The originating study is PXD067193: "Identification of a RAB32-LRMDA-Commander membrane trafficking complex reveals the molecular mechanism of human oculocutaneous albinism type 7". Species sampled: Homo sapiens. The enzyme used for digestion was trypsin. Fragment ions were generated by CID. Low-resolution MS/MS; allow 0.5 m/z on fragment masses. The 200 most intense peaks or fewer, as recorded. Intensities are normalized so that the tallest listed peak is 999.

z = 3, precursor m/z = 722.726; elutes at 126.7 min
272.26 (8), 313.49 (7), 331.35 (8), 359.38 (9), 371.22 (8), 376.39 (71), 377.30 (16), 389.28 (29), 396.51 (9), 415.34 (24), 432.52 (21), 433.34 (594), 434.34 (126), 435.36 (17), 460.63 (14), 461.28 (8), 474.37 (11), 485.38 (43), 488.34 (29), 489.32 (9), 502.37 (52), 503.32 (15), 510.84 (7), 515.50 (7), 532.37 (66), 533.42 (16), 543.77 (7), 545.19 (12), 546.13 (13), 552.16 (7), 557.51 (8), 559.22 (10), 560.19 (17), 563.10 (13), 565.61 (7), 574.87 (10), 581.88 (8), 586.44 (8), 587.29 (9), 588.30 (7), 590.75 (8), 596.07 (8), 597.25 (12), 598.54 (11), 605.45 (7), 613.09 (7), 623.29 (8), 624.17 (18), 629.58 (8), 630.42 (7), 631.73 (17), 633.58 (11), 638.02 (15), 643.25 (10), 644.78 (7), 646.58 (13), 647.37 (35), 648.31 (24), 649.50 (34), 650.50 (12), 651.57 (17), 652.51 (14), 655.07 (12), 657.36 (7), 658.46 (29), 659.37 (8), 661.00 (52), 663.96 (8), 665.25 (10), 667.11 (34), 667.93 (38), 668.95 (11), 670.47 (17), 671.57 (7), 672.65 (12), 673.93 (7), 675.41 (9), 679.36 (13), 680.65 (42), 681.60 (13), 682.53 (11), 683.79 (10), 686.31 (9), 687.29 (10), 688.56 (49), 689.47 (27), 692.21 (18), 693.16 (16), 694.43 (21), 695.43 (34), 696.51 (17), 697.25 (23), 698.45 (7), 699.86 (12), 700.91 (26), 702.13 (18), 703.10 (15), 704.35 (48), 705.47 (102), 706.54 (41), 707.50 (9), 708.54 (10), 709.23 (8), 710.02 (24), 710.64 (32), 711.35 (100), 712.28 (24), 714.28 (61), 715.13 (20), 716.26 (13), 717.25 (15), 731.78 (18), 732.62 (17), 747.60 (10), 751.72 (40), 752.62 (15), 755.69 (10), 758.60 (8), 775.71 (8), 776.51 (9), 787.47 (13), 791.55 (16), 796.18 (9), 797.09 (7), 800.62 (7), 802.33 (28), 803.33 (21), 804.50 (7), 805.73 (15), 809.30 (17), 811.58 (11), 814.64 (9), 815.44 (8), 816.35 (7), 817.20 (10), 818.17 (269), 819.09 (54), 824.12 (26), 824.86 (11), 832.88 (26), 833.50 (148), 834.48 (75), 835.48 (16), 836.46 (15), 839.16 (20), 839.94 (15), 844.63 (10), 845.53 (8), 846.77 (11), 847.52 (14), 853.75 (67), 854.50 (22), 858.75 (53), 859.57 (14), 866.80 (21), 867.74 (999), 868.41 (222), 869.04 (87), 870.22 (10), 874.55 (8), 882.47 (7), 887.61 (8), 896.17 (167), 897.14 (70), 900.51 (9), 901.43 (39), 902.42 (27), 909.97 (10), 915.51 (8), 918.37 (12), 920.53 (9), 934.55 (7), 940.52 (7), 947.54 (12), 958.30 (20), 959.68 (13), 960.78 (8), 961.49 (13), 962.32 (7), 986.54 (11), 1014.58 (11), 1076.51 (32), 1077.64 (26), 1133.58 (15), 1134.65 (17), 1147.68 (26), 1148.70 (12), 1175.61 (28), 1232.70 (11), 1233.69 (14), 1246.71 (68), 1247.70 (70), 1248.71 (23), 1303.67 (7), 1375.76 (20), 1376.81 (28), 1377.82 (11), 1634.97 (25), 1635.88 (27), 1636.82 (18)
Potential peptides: {"FALGIFAINEAVESGDVGK[+229.1629]": "very strong, 99%"}
Backbone bonds with an ion: 13 of 18 | Protein: Ras GTPase-activating-like protein IQGAP1 (IQGAP1, P46940) | Protein positions: 623-641 | Precursor neutral mass: 2165.156 Da
Peak identities: 376.39 (y1), 377.30 (y1 isotope), 389.28 (b4), 415.34 (y2-H2O), 433.34 (y2), 434.34 (y2 isotope), 502.37 (b5), 503.32 (b5 isotope), 532.37 (y3), 533.42 (y3 isotope), 647.37 (y4), 649.50 (b6), 650.50 (b6 isotope), 688.56 (b13^2), 704.35 (y5), 818.17 (b16^2), 832.88 (y14^2), 833.50 (b8), 834.48 (b8 isotope), 867.74 (b17^2), 896.17 (b18^2), 1076.51 (b10), 1077.64 (b10 isotope), 1147.68 (b11), 1148.70 (b11 isotope), 1246.71 (b12), 1375.76 (b13), 1634.97 (b16), 1635.88 (b16 isotope)